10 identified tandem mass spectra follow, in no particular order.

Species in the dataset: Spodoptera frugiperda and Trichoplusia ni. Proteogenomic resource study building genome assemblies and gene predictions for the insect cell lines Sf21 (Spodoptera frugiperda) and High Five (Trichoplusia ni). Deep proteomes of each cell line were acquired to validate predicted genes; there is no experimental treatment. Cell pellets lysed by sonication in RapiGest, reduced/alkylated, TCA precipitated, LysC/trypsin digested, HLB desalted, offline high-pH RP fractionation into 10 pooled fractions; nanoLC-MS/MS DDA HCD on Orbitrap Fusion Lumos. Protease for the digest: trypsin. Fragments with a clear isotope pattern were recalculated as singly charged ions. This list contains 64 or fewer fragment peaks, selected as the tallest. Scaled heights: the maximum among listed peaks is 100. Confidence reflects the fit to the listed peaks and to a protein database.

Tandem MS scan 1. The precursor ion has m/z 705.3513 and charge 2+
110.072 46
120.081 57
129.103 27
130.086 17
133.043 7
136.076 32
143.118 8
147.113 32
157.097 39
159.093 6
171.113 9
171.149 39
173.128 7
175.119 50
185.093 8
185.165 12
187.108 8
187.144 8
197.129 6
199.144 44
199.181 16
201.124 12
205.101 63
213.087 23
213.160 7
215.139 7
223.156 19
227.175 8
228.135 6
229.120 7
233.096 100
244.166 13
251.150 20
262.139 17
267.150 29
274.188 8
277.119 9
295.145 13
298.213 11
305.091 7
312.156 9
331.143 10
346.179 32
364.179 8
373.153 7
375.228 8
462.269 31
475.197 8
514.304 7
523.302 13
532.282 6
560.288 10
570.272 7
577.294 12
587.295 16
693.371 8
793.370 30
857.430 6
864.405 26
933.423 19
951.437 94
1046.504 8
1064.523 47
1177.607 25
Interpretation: TMLLSASEDSTVR
Assignment confidence: 0.99
Could also be: none found
Mass error: +0.9 ppm; Bonds covered: 9 of 12
Ion assignments: int LS-CO 173.13, y1 175.12, int LL-CO 199.18, int LS 201.12, a2 205.10, int LL 227.18, b2 233.10, y2 274.19, b3 346.18, y4 462.27, y5 577.29, y7 793.37, y8 864.41, y9-H2O 933.42, y9 951.44, y10-H2O 1046.50, y10 1064.52, y11 1177.61

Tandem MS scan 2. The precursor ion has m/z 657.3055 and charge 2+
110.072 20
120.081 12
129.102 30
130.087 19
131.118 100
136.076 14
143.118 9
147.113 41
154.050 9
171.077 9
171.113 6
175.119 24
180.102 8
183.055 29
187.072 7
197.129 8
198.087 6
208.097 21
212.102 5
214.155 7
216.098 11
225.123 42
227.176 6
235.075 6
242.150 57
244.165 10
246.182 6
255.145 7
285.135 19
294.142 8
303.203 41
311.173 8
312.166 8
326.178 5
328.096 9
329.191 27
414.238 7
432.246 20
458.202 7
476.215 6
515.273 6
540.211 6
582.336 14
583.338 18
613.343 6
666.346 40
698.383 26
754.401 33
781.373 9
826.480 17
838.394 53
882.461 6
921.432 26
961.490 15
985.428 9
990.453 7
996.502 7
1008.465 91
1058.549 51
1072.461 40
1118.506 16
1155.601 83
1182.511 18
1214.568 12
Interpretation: LQSM(+15.99)GDSFEGVK
Assignment confidence: 0.99
Could also be: none found
Mass error: -0.4 ppm; Bonds covered: 9 of 11
Ion assignments: imm. F 120.08, y1-H2O 129.10, y1-NH3 130.09, y1 147.11, a2 214.16, b2-NH3 225.12, b2 242.15, y2 246.18, y3 303.20, b3-H2O 311.17, y4-H2O 414.24, y4 432.25, b4-H2O 458.20, b4 476.22, y6 666.35, y7 781.37, y8 838.39, y9-CH4SO 921.43, y9 985.43, y10-CH4SO 1008.47, y10 1072.46, y11-H2O 1182.51

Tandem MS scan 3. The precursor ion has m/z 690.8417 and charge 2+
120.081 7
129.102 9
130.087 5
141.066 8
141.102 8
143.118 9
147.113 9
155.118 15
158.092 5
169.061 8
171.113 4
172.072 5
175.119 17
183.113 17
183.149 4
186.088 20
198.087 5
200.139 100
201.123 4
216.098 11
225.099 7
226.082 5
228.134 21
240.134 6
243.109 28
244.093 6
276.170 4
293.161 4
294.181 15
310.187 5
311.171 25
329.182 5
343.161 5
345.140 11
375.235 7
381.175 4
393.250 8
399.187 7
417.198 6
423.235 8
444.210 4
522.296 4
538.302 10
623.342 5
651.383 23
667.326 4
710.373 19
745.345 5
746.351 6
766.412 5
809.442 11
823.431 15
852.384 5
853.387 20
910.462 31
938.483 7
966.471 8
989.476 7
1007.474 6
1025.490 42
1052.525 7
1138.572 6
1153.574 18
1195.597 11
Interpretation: ANGLDSGDIYSLR
Assignment confidence: 0.99
Could also be: none found
Mass error: +0.5 ppm; Bonds covered: 10 of 12
Ion assignments: a2 158.09, b2-NH3 169.06, y1 175.12, b2 186.09, b3-H2O 225.10, b3-NH3 226.08, b3 243.11, y3 375.24, y4 538.30, y5 651.38, y6 766.41, y7 823.43, y8 910.46, y9-H2O 1007.47, y9 1025.49, y10 1138.57, y11 1195.60

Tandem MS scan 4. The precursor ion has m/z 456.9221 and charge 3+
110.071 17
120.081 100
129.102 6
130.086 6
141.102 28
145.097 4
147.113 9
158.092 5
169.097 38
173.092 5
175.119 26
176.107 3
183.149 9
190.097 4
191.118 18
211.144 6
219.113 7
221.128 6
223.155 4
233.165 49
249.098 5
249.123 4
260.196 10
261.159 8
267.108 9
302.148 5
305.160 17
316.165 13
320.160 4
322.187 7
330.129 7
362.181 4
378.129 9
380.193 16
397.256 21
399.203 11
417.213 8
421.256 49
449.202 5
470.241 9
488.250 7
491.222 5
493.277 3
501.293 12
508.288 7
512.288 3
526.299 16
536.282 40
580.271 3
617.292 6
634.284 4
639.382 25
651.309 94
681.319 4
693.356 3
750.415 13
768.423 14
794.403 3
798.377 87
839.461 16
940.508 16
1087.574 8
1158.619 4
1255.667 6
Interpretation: LPAFTAELEHLK
Assignment confidence: 0.99
Could also be: none found
Mass error: -0.3 ppm; Bonds covered: 11 of 11
Ion assignments: imm. H 110.07, imm. F 120.08, y1-H2O 129.10, y1-NH3 130.09, y1 147.11, a2 183.15, b2 211.14, y2 260.20, int AFT-H2O 302.15, int PAF 316.17, int AFT 320.16, int LEH-H2O 362.18, int LEH 380.19, y3 397.26, int PAFT 417.21, int FTAE 449.20, int PAFTA 488.25, int LEHL 493.28, y4-H2O 508.29, b5-H2O 512.29, y4 526.30, int PAFTAE 617.29, y5 639.38, y6-H2O 750.42, y6 768.42, y7 839.46, y8 940.51, y9 1087.57, y10 1158.62, y11 1255.67

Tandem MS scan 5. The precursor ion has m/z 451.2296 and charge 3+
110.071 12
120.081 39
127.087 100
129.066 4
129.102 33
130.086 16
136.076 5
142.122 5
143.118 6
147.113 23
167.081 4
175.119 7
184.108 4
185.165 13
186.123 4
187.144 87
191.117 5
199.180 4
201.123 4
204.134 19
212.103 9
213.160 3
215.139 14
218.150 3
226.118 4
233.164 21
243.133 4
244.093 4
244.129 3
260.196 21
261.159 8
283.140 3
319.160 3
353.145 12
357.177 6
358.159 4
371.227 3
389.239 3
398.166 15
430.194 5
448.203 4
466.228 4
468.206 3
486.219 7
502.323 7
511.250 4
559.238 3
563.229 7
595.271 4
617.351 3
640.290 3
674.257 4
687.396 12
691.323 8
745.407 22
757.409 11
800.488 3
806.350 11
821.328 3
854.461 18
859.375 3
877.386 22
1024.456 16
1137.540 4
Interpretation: TILFADKDEDGK
Assignment confidence: 0.99
Could also be: none found
Mass error: +0.2 ppm; Bonds covered: 10 of 11
Ion assignments: imm. F 120.08, y1-H2O 129.10, y1-NH3 130.09, y1 147.11, y2-H2O 186.12, a2 187.14, y2 204.13, b2 215.14, y3 319.16, y4-H2O 430.19, y4 448.20, y5 563.23, y6 691.32, y7 806.35, y8-H2O 859.38, y8 877.39, y9 1024.46, y10 1137.54

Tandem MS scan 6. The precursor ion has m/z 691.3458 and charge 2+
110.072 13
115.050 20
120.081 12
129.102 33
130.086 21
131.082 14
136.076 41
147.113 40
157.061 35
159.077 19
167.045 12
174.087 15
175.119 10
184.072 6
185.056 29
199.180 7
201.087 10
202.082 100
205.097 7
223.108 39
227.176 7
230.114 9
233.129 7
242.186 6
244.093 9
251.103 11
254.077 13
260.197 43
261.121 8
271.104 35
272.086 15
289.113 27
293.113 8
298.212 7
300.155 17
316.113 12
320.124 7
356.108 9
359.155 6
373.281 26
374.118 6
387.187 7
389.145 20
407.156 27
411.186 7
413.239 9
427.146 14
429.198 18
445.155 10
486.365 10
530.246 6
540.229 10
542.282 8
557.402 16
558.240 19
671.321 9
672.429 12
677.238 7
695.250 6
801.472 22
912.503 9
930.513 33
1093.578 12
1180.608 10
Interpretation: SNSYEEDALILK
Assignment confidence: 0.99
Could also be: none found
Mass error: -0.2 ppm; Bonds covered: 10 of 11
Ion assignments: y1-H2O 129.10, y1-NH3 130.09, imm. Y 136.08, y1 147.11, a2 174.09, b2-H2O 184.07, b2-NH3 185.06, int LI-CO 199.18, b2 202.08, int SY-CO 223.11, int LI 227.18, y2-H2O 242.19, int SY 251.10, y2 260.20, a3 261.12, b3-H2O 271.10, b3-NH3 272.09, b3 289.11, int YE 293.11, int ALI 298.21, int DAL 300.16, int EDA 316.11, int EED-H2O 356.11, y3 373.28, int EED 374.12, int DALI 413.24, int EDAL 429.20, int EEDA 445.16, y4 486.37, y5 557.40, y6 672.43, y7 801.47, y8-H2O 912.50, y8 930.51, y9 1093.58, y10 1180.61

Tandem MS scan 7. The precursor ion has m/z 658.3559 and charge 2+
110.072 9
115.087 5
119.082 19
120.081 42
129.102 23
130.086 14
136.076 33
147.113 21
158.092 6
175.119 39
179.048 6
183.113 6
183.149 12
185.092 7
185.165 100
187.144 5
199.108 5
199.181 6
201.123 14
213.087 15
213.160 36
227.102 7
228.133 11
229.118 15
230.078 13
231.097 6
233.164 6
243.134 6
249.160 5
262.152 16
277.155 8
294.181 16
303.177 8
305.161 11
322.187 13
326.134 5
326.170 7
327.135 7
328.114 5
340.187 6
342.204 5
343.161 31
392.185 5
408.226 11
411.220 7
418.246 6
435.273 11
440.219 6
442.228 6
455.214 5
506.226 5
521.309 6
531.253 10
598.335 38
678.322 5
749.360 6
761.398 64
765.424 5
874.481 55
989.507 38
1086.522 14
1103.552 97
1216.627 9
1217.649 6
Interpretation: VLNDLYYLFR
Assignment confidence: 0.99
Could also be: none found
Mass error: +0.0 ppm; Bonds covered: 9 of 9
Ion assignments: imm. F 120.08, imm. Y 136.08, y1-NH3 158.09, y1 175.12, a2 185.17, int DL-CO 201.12, b2 213.16, int LN 228.13, int DL 229.12, int ND 230.08, int LY-CO 249.16, int LY 277.16, y2-NH3 305.16, y2 322.19, int YY 327.14, int LND 343.16, y3-NH3 418.25, y3 435.27, int LYY 440.22, b4 442.23, int NDLY 506.23, y4 598.34, y5 761.40, y6 874.48, y7 989.51, y8-NH3 1086.52, y8 1103.55, y9 1216.63

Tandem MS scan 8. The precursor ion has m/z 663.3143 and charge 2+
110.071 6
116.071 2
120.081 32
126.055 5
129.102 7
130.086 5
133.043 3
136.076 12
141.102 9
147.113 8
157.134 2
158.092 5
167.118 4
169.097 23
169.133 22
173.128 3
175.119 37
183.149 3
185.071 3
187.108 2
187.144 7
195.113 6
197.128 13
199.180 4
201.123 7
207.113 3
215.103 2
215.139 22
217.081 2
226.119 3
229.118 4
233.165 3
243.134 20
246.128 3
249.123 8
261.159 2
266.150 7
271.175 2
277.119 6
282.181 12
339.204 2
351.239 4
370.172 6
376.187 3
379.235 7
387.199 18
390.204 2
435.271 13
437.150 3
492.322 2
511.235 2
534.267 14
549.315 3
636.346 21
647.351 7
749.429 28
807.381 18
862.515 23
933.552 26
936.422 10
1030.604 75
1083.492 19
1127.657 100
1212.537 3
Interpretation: LEFEC(+57.02)LFPDR
Assignment confidence: 0.99
Could also be: none found
Mass error: +1.4 ppm; Bonds covered: 8 of 9
Ion assignments: imm. F 120.08, imm. C(cam) 133.04, y1-NH3 158.09, y1 175.12, a2 215.14, b2 243.13, y3-NH3 370.17, y3 387.20, b3 390.20, int FEC(+57.02) 437.15, y4 534.27, y5 647.35, y6 807.38, y7 936.42, y8 1083.49, y9 1212.54

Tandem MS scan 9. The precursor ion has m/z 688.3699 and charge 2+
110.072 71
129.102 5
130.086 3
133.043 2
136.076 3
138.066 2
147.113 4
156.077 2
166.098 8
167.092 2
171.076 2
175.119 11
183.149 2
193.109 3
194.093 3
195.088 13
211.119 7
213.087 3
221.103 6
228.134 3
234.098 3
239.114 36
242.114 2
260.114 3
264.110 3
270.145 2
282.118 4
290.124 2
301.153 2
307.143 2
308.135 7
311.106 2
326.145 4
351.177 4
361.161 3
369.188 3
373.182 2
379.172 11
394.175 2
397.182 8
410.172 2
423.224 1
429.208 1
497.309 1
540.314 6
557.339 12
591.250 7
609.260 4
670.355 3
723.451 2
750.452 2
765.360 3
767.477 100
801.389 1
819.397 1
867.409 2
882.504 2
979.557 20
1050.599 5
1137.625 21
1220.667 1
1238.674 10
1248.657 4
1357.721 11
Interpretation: HTSAPDPIPATIR
Assignment confidence: 0.99
Could also be: none found
Mass error: -0.2 ppm; Bonds covered: 8 of 12
Ion assignments: imm. H 110.07, y1 175.12, a2 211.12, int PD 213.09, b2-H2O 221.10, b2 239.11, int PAT 270.15, b3-H2O 308.14, b3 326.15, a4 369.19, b4-H2O 379.17, b4 397.18, int PDPI 423.22, y5-NH3 540.31, y5 557.34, b6-H2O 591.25, b6 609.26, y7-NH3 750.45, y7 767.48, b8-H2O 801.39, b8 819.40, y8 882.50, y9 979.56, y10 1050.60, y11 1137.63, y12-H2O 1220.67, y12 1238.67

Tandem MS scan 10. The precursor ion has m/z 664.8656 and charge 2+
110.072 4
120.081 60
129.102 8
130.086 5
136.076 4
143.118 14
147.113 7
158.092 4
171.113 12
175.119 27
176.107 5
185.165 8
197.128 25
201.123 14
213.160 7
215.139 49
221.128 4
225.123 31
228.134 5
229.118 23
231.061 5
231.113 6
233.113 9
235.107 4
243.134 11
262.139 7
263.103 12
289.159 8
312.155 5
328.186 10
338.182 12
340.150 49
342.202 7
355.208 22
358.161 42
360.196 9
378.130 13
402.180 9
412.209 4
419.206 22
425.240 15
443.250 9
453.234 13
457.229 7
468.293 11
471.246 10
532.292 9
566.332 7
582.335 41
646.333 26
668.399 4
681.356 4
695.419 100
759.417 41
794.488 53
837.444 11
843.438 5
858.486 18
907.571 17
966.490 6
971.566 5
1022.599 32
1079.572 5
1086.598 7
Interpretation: ELDLVINLPM(+15.99)R
Assignment confidence: 0.99
Could also be: none found
Mass error: -0.2 ppm; Bonds covered: 8 of 10
Ion assignments: y1-NH3 158.09, y1 175.12, a2 215.14, b2-H2O 225.12, b2 243.13, int DLV 328.19, b3-H2O 340.15, int LDL 342.20, y3-CH4SO 355.21, b3 358.16, y3-NH3 402.18, y3 419.21, a4 443.25, b4-H2O 453.23, y4-CH4SO 468.29, b4 471.25, y4 532.29, y5-CH4SO 582.34, y5 646.33, y6-CH4SO 695.42, y6 759.42, y7-CH4SO 794.49, y7 858.49, y8-CH4SO 907.57, y8 971.57, y9-CH4SO 1022.60, y9 1086.60